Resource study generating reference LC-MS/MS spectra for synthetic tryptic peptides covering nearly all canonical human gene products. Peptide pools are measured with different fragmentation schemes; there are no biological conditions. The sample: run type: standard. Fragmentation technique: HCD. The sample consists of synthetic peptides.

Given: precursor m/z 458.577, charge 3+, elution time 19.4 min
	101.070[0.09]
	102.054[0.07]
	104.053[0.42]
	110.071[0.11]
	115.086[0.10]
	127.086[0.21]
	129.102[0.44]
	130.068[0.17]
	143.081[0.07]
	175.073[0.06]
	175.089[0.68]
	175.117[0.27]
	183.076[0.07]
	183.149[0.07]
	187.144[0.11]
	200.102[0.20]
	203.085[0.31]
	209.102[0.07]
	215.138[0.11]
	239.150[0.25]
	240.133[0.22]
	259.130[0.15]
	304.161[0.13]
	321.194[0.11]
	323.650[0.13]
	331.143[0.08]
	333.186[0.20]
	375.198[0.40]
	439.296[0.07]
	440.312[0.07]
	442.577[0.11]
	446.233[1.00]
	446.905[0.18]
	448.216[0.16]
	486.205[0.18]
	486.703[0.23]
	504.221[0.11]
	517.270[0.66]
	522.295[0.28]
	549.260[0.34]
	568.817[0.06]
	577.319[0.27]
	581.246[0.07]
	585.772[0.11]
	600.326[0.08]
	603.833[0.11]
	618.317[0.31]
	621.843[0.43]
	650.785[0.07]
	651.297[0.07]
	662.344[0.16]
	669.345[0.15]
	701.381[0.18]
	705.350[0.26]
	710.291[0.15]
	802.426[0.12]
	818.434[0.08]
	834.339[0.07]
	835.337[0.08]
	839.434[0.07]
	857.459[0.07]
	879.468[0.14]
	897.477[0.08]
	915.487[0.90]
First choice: MAQKPLSTAAAER [high, 99%]
Mods: none
Matched intensity: 56%
Backbone bonds with an ion: 12 of 12
Residues the ladder does not order: none
Peak labels:
| m/z | ion |
|---|---|
| 175.117 | y1 |
| 304.161 | y2 |
| 375.198 | y3 |
| 446.233 | y4 |
| 517.270 | y5 |
| 618.317 | y6 |
| 705.350 | y7 |
| 818.434 | y8 |
| 915.487 | y9 |
| 522.295 | y10^2 |
| 621.843 | y12^2 |
| 203.085 | b2 |
| 331.143 | b3 |
| 857.459 | b8 |
| 897.477 | y9-H2O |
| 577.319 | y11-H2O^2 |
| 839.434 | b8-H2O |
| 175.089 | a2 |
| 115.086 | int. AA-CO |
| 143.081 | int. AA |
| 200.102 | int. AQ |
| 101.070 | Q immonium |
| 102.054 | E immonium |
| 104.053 | M immonium |